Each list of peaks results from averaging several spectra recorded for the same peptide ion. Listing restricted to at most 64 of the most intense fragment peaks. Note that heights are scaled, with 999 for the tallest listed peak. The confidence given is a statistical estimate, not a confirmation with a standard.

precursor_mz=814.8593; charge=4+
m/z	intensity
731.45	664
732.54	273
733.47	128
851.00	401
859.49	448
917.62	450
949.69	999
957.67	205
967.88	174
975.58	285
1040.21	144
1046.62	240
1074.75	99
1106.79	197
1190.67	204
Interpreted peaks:
- y6, 731.45
- y7 +Q, 859.49
- b16^2, 949.69
- b19^2 +QDA, 1106.79
- b9 or b21-H2O^2, 1190.67
- y6 M+1, 732.54
Sequence: [Acetyl]-M[Oxidation]EDERNTQQHQGGEAQQDAADQVDVKDR (0.55)

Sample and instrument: The sample was sourced from Zea mays. The fragments were produced by HCD. MS2 resolution: low (0.5 m/z tolerance).